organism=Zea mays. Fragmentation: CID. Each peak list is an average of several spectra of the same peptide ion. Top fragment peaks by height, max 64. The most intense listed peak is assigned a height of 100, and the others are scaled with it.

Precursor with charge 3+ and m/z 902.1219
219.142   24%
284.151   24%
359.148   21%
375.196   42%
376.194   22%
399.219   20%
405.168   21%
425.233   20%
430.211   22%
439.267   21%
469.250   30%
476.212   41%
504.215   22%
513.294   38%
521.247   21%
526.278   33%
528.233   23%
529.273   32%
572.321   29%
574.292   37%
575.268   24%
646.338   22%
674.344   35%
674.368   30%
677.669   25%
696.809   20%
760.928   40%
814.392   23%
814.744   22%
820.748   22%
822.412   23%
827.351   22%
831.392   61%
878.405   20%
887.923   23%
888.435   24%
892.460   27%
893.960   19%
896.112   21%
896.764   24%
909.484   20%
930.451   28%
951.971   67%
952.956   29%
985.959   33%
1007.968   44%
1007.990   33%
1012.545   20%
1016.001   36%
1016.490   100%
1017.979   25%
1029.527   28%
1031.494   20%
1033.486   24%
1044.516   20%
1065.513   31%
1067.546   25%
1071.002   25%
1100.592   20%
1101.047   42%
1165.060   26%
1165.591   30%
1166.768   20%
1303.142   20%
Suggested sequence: VFQQ(deam)AVQGALGTLNSC(cam)LNTELHFR - likely; alternatively VFQ(deam)QAVQGALGTLNSC(cam)LNTELHFR - unlikely
Peaks accounted for (top candidate):
572.321 → y(4)
1029.527 → y(8)
831.392 → y(14)++
887.923 → y(15)++
951.971 → y(17)++
1016.001 → y(18)++
1065.513 → y(19)++
1101.047 → y(20)++
1165.591 → y(21)++
1303.142 → y(23)++
375.196 → b(3)
575.268 → b(5)
674.344 → b(6)
930.451 → b(9)
1100.592 → b(11)
1012.545 → y(8)-NH3
822.412 → y(14)-H2O++
219.142 → a(2)
646.338 → a(6)
896.112 → precursor-H2O+++
405.168 → int(FQQ(deam))
476.212 → int(FQQ(deam)A)
376.194 → b(3) M+1
888.435 → y(15)++ M+1